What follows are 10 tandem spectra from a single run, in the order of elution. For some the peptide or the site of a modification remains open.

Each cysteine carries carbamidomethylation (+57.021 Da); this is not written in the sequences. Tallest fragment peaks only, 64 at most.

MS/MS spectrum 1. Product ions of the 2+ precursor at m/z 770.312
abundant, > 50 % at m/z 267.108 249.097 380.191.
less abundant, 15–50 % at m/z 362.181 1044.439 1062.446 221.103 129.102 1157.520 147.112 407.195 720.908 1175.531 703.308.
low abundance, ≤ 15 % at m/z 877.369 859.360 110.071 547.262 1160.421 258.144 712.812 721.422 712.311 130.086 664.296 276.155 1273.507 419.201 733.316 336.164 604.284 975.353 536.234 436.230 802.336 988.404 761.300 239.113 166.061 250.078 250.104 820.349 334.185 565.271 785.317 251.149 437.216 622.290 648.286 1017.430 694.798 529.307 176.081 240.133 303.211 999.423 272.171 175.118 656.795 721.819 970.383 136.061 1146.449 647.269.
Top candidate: EHLGQGSS[+79.9663]QEMEK
Confidence in the match: favoured
Also possible: EHLGQGS[+79.9663]SQEMEK, outside chance
Same sequence; the site is what is uncertain.
Fragment assignments, taking the likeliest candidate: 110.07 [immonium H], 129.10 [y(1)-H2O], 130.09 [y(1)-NH3], 147.11 [y(1)], 239.11 [a(2)], 249.10 [b(2)-H2O], 251.15 [HL internal], 258.14 [y(2)-H2O], 267.11 [b(2)], 276.16 [y(2)], 362.18 [b(3)-H2O], 380.19 [b(3)], 407.20 [y(3)], 419.20 [b(4)-H2O], 436.23 [HLGQ internal], 437.22 [b(4)], 536.23 [y(4)], 547.26 [b(5)-H2O], 565.27 [b(5)], 604.28 [b(6)-H2O], 622.29 [b(6)], 647.27 [y(5)-NH3], 656.80 [y(12)-H3PO4++], 664.30 [y(5)], 733.32 [y(6)-H3PO4], 761.30 [precursor-H2O++], 820.35 [y(7)-H3PO4], 877.37 [y(8)-H3PO4], 975.35 [y(8)], 1062.45 [y(10)-H3PO4], 1160.42 [y(10)], 1175.53 [y(11)-H3PO4], 1273.51 [y(11)]

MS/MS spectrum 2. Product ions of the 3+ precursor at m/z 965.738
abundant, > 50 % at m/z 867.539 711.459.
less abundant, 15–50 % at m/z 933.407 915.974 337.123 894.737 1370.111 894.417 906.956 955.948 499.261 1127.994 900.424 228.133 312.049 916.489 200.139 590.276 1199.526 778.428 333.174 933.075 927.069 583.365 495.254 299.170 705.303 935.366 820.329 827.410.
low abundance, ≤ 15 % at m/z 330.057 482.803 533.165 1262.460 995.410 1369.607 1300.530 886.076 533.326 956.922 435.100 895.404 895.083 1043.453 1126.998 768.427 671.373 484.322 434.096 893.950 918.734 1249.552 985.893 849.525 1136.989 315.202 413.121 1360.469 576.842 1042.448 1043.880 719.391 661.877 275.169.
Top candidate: RKNLAKPGVTSTS[+79.9663]DS[+79.9663]EEDDDQEGEK
Confidence in the match: uncertain
Also possible: RKNLAKPGVTST[+79.9663]SDS[+79.9663]EEDDDQEGEK, outside chance; RKNLAKPGVTS[+79.9663]TSDS[+79.9663]EEDDDQEGEK, outside chance
Same sequence; the site is what is uncertain.
Fragment assignments, taking the likeliest candidate: 299.17 [NLA internal], 333.17 [y(3)], 482.80 [b(9)++], 533.33 [b(10)++], 576.84 [b(11)++], 583.37 [b(5)], 590.28 [y(5)], 661.88 [b(13)-H3PO4++], 705.30 [y(6)], 711.46 [b(6)], 719.39 [b(14)-H3PO4++], 820.33 [y(7)], 933.08 [precursor-H3PO4+++], 933.41 [precursor-H3PO4+++ 13C], 1043.88 [y(19)-H3PO4++], 1262.46 [y(11)-H3PO4]

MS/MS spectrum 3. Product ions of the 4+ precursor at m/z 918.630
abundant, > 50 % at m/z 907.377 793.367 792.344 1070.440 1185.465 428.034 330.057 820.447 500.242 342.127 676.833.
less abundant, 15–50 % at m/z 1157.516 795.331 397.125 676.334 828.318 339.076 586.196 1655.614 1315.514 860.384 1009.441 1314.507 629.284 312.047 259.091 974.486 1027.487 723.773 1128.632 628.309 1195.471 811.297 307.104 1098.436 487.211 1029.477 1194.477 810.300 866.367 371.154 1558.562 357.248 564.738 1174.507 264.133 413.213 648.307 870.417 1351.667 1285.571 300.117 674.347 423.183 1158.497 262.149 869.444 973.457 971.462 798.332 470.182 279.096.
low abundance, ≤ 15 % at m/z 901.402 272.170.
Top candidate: TPGDFNYAYQKPESTTESPDEEDYDYESHEK
Confidence in the match: secure
Also possible: -
Modifications: none
Fragment assignments: 300.12 [SPD internal], 342.13 [PDE internal], 371.15 [b(4)], 413.21 [y(3)], 500.24 [y(4)], 586.20 [PDEED internal], 629.28 [y(5)], 792.34 [y(6)], 795.33 [b(7)], 828.32 [y(13)++], 866.37 [b(8)], 907.38 [y(7)], 1070.44 [y(8)], 1185.47 [y(9)], 1285.57 [b(11)], 1314.51 [y(10)], 1315.51 [y(10) 13C], 1558.56 [y(12)], 1655.61 [y(13)]

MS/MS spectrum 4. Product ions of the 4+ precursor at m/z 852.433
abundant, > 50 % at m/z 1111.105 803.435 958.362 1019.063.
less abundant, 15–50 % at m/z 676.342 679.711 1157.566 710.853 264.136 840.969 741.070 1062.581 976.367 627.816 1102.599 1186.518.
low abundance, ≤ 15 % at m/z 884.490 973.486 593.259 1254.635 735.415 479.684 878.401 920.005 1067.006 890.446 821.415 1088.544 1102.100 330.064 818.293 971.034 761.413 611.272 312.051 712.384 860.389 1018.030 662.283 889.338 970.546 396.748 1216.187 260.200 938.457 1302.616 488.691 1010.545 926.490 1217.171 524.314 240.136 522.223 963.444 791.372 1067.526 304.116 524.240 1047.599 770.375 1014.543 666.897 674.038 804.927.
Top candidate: TPS[+79.9663]PPEEASPLPSPTASPNHTLAPASPAPVRPR
Confidence in the match: uncertain
Also possible: T[+79.9663]PSPPEEASPLPSPTASPNHTLAPASPAPVRPR, outside chance
Same sequence; the site is what is uncertain.
Fragment assignments, taking the likeliest candidate: 240.14 [APA internal], 396.75 [y(7)++], 524.24 [PPEEA internal], 524.31 [y(10)++], 611.27 [PPEEAS internal], 666.90 [y(13)++], 679.71 [y(20)+++], 735.42 [y(14)++], 741.07 [y(22)+++], 791.37 [b(8)-H3PO4], 818.29 [b(7)], 840.97 [y(16)++], 878.40 [b(9)-H3PO4], 884.49 [y(17)++], 889.34 [b(8)], 920.01 [y(18)++], 958.36 [b(9)-H2O], 970.55 [y(19)++], 976.37 [b(9)], 1010.55 [y(20)-NH3++], 1014.54 [y(30)+++], 1019.06 [y(20)++], 1047.60 [y(10)], 1062.58 [y(21)++], 1088.54 [b(11)-H3PO4], 1102.10 [y(22)-H2O++], 1102.60 [y(22)-NH3++], 1111.11 [y(22)++], 1186.52 [b(11)], 1216.19 [y(24)++]

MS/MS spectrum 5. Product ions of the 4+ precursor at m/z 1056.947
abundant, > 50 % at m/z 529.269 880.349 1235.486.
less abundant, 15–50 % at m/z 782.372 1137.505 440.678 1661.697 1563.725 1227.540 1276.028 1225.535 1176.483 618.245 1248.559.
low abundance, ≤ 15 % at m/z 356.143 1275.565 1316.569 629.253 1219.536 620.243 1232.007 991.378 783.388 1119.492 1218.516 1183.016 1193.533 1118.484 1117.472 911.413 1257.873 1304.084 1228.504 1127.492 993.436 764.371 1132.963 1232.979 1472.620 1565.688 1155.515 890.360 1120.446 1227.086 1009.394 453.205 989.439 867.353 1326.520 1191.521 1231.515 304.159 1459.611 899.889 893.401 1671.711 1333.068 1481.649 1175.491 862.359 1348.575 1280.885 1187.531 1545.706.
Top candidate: ASQPS[+79.9663]PPAHEAGYSTLAQSYTSDHPSELPEEPSS[+79.9663]PQER
Confidence in the match: uncertain
Also possible: ASQPS[+79.9663]PPAHEAGYSTLAQSYTSDHPSELPEEPS[+79.9663]SPQER, outside chance; AS[+79.9663]QPSPPAHEAGYSTLAQSYTSDHPSELPEEPSS[+79.9663]PQER, outside chance
Same sequence; the site is what is uncertain.
Fragment assignments, taking the likeliest candidate: 304.16 [y(2)], 356.14 [PEE internal], 440.68 [y(7)++], 453.21 [b(5)-H3PO4], 529.27 [y(4)], 618.25 [y(10)++], 782.37 [y(7)-H3PO4], 880.35 [y(7)], 899.89 [y(15)++], 911.41 [y(8)-H3PO4], 991.38 [y(8)-H2O], 1009.39 [y(8)], 1127.49 [y(20)-H3PO4++], 1132.96 [y(19)++], 1137.51 [y(10)-H3PO4], 1176.48 [y(20)++], 1191.52 [y(21)-H3PO4++], 1225.54 [y(33)+++], 1231.52 [y(21)-H2O++], 1232.01 [y(21)-NH3++], 1235.49 [y(10)], 1275.57 [b(13)-H3PO4], 1276.03 [y(22)++], 1348.58 [y(11)], 1459.61 [y(12)-H2O], 1563.73 [y(14)-H3PO4], 1661.70 [y(14)]

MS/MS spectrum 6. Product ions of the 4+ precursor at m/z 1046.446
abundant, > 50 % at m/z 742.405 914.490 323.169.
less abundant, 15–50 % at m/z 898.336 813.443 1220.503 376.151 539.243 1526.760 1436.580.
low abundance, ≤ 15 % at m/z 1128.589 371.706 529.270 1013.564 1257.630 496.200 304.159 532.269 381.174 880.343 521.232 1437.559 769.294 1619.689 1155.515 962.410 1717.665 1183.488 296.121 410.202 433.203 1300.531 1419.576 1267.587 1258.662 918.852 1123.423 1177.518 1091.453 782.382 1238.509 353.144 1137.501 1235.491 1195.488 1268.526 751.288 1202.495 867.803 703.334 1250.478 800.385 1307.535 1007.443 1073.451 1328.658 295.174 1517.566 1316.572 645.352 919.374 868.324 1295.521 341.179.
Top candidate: ESPPQPPADDGSEEPGS[+79.9663]ETSDAKST[+79.9663]PTAEDVTAPLVEER
Confidence in the match: outside chance
Also possible: ESPPQPPADDGSEEPGSETS[+79.9663]DAKST[+79.9663]PTAEDVTAPLVEER, outside chance; ESPPQPPADDGSEEPGSETSDAKS[+79.9663]T[+79.9663]PTAEDVTAPLVEER, outside chance; ESPPQPPADDGSEEPGS[+79.9663]ETSDAKS[+79.9663]TPTAEDVTAPLVEER, outside chance
Same sequence; the site is what is uncertain.
Fragment assignments, taking the likeliest candidate: 296.12 [b(3)-H2O], 304.16 [y(2)], 323.17 [PPQ internal], 371.71 [y(6)++], 381.17 [PPAD internal], 410.20 [SPPQ internal], 433.20 [y(3)], 496.20 [PPADD internal], 521.23 [b(5)-H2O], 532.27 [y(4)], 539.24 [b(5)], 645.35 [y(5)], 742.41 [y(6)], 813.44 [y(7)], 914.49 [y(8)], 1013.56 [y(9)], 1073.45 [b(11)-H2O], 1091.45 [b(11)], 1128.59 [y(10)], 1257.63 [y(11)], 1307.54 [b(13)], 1328.66 [y(12)], 1436.58 [b(14)], 1526.76 [y(14)]

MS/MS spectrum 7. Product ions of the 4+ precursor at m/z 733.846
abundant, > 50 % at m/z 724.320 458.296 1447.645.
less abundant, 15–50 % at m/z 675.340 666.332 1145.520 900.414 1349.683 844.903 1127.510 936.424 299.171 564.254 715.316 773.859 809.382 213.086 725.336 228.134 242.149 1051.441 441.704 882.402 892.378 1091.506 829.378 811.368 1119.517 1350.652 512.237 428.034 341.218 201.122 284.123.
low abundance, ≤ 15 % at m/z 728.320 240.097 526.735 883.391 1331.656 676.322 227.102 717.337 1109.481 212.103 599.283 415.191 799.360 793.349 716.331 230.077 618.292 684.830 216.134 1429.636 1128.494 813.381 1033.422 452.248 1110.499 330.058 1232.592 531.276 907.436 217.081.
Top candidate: SPPVAM[+15.9949]ETASTGVAAVPDALDHSSS[+79.9663]PTLK
Confidence in the match: favoured
Also possible: SPPVAM[+15.9949]ETASTGVAAVPDALDHSS[+79.9663]SPTLK, outside chance; SPPVAM[+15.9949]ETASTGVAAVPDALDHS[+79.9663]SSPTLK, outside chance
Same sequence; the site is what is uncertain.
Fragment assignments, taking the likeliest candidate: 213.09 [PD internal], 228.13 [GVA internal], 242.15 [VAA internal], 284.12 [PDA internal], 299.17 [GVAA internal], 341.22 [VAAV internal], 452.25 [b(5)], 458.30 [y(4)], 512.24 [PDALD internal], 599.28 [b(6)], 618.29 [y(11)++], 675.34 [y(13)-H3PO4++], 715.32 [y(13)-H2O++], 724.32 [y(13)++], 728.32 [b(7)], 773.86 [y(14)++], 799.36 [y(7)], 809.38 [y(15)++], 811.37 [b(8)-H2O], 829.38 [b(8)], 844.90 [y(16)++], 882.40 [b(9)-H2O], 900.41 [b(9)], 936.42 [y(8)], 1033.42 [y(9)-H2O], 1051.44 [y(9)], 1127.51 [b(12)-H2O], 1145.52 [b(12)], 1349.68 [y(13)-H3PO4], 1429.64 [y(13)-H2O], 1447.65 [y(13)]

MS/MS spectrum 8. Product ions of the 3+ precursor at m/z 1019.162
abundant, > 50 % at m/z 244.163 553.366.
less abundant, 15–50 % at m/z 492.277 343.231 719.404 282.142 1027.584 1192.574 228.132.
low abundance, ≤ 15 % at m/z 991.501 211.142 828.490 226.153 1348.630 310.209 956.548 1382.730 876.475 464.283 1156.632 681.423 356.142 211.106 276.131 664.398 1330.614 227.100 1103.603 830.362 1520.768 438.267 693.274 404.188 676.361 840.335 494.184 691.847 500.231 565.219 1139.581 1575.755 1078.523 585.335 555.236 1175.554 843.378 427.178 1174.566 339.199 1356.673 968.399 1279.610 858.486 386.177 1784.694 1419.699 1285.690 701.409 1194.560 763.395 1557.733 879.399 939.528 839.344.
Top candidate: VQPPSPLPSSIDSNSS[+79.9663]PEEAQFQPIVPK
Confidence in the match: favoured
Also possible: VQPPSPLPSSIDSNS[+79.9663]SPEEAQFQPIVPK, outside chance
Same sequence; the site is what is uncertain.
Fragment assignments, taking the likeliest candidate: 211.11 [b(2)-NH3], 211.14 [PL internal], 226.15 [y(2)-H2O], 227.10 [PE internal], 228.13 [b(2)], 244.16 [y(2)], 276.13 [QF internal], 282.14 [PPS internal], 310.21 [PIV internal], 339.20 [QPI internal], 343.23 [y(3)], 356.14 [PEE internal], 404.19 [QFQ internal], 427.18 [PEEA internal], 438.27 [QPIV internal], 492.28 [PPSPL internal], 500.23 [PSSID internal], 553.37 [y(5)], 555.24 [PEEAQ internal], 664.40 [y(6)-NH3], 681.42 [y(6)], 719.40 [b(7)], 828.49 [y(7)], 939.53 [y(8)-NH3], 956.55 [y(8)], 1027.58 [y(9)], 1103.60 [b(11)], 1156.63 [y(10)], 1382.73 [y(12)], 1419.70 [b(14)], 1575.76 [b(16)-H3PO4]

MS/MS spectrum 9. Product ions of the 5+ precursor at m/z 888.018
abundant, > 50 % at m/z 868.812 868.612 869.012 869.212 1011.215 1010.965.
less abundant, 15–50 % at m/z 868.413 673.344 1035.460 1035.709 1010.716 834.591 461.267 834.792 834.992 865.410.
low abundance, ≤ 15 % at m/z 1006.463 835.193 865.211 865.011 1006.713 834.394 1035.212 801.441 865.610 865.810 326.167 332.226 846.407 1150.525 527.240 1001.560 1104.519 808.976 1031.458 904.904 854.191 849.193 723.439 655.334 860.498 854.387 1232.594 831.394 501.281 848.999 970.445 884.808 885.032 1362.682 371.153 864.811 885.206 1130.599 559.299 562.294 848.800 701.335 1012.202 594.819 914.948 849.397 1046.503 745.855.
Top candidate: VAKPDLVHQEAVDKEESYES[+79.9663]SGEHESLTMESLKPDEGKK
Confidence in the match: outside chance
Also possible: VAKPDLVHQEAVDKEESY[+79.9663]ESSGEHESLTMESLKPDEGKK, outside chance; VAKPDLVHQEAVDKEESYESS[+79.9663]GEHESLTMESLKPDEGKK, outside chance; VAKPDLVHQEAVDKEES[+79.9663]YESSGEHESLTMESLKPDEGKK, outside chance
Same sequence; the site is what is uncertain.
Fragment assignments, taking the likeliest candidate: 332.23 [y(3)], 461.27 [y(4)], 501.28 [y(9)++], 559.30 [b(10)++], 594.82 [b(11)++], 655.33 [y(6)-H2O], 673.34 [y(6)], 701.34 [y(19)+++], 723.44 [b(7)], 801.44 [y(7)], 860.50 [b(8)], 868.41 [precursor-H3PO4^5], 868.61 [precursor-H3PO4^5 13C], 868.81 [precursor-H3PO4^5 13C2], 869.01 [precursor-H3PO4^5 13C3], 914.95 [y(16)++], 1001.56 [y(9)], 1130.60 [y(10)], 1150.53 [y(21)-H3PO4++], 1362.68 [y(12)]

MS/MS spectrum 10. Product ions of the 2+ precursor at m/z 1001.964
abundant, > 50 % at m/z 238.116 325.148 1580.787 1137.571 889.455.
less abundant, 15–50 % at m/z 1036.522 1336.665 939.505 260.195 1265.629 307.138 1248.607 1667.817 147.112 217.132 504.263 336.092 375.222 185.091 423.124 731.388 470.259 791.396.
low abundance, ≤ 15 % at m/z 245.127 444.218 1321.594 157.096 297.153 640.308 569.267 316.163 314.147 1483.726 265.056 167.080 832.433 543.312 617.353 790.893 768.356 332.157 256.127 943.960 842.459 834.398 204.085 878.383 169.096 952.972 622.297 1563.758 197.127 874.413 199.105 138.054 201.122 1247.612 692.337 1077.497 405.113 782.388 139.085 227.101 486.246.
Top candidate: S[+79.9663]PASPFAQTFGTNLEDIK
Confidence in the match: secure
Also possible: -
Modifications: phosphorylation on S1
Fragment assignments: 147.11 [y(1)], 157.10 [SP-CO internal], 167.08 [b(2)-H3PO4], 169.10 [PA internal], 185.09 [SP internal], 217.13 [PF-CO internal], 238.12 [b(3)-H3PO4], 245.13 [PF internal], 256.13 [PAS internal], 260.20 [y(2)], 265.06 [b(2)], 314.15 [SPF-H2O internal], 316.16 [PFA internal], 325.15 [b(4)-H3PO4], 332.16 [SPF internal], 336.09 [b(3)], 375.22 [y(3)], 405.11 [b(4)-H2O], 423.12 [b(4)], 444.22 [PFAQ internal], 504.26 [y(4)], 569.27 [b(6)-H3PO4], 640.31 [b(7)-H3PO4], 692.34 [PFAQTF internal], 731.39 [y(6)], 768.36 [b(8)-H3PO4], 782.39 [y(14)-NH3++], 790.89 [y(14)++], 791.40 [y(14)++ 13C], 832.43 [y(7)], 889.46 [y(8)], 952.97 [precursor-H3PO4++], 1036.52 [y(9)], 1137.57 [y(10)], 1247.61 [y(11)-H2O], 1248.61 [y(11)-NH3], 1265.63 [y(11)], 1336.67 [y(12)], 1483.73 [y(13)], 1563.76 [y(14)-NH3], 1580.79 [y(14)], 1667.82 [y(15)]

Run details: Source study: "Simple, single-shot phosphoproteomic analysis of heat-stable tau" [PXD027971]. The study's record names Macaca mulatta and Rattus norvegicus. Proteins were subjected to digestion with trypsin. Instrument for these spectra: Q Exactive.